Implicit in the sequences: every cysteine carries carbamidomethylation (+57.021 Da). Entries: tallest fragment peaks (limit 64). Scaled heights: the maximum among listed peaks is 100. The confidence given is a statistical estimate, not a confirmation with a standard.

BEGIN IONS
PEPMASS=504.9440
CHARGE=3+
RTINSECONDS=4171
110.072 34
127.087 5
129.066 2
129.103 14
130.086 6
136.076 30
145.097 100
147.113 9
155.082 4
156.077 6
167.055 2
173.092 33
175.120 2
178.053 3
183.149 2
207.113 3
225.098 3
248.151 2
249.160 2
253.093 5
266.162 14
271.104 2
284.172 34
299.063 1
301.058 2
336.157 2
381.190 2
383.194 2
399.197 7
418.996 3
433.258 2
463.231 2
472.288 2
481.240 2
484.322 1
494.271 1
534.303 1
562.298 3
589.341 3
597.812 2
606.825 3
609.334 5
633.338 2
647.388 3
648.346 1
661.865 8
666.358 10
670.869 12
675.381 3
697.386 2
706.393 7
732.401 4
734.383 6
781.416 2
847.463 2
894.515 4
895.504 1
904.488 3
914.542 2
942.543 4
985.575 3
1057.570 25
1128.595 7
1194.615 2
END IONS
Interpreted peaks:
mz,ion
145.097,a2
284.172,y2
110.072,imm. H
173.092,b2
136.076,imm. Y
266.162,y2-H2O
129.103,y1-H2O
670.869,y11++
666.358,y6
147.113,y1
661.865,y11-H2O++
706.393,y12++
399.197,y3
130.086,y1-NH3
734.383,b6
253.093,int(DH)
609.334,y5
155.082,b2-H2O
562.298,int(YLRE)
606.825,b11-NH3++
225.098,int(DH-CO)
904.488,b8
589.341,y10++
336.157,b3
381.190,y3-H2O
847.463,b7
433.258,int(YLR)
697.386,y12-H2O++
463.231,int(PIDH)
383.194,int(GPID)
648.346,y6-H2O
494.271,y4-H2O
Candidate: TAYLREIGPIDHK
P(correct): 0.99
PTMs: none; Formula: C68H109N19O20; Precursor error: +0.4 ppm; Share of listed intensity explained: 78%; Backbone bonds with an ion: 9 of 12; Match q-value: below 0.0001; Organism: Leishmania tarentolae; Residues whose order the peaks leave open: L4-E6, P9-I10

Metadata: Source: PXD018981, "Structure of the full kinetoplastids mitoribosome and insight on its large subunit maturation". Species listed for the study: Leishmania tarentolae and Trypanosoma cruzi cruzi. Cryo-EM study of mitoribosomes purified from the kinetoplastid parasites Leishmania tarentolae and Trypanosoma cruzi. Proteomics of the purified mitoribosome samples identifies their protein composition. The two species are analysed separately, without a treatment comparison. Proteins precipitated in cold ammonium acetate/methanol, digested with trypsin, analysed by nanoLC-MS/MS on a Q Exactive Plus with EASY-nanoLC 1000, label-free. Digestion of the proteins employed trypsin. For these spectra the fragmentation method was HCD.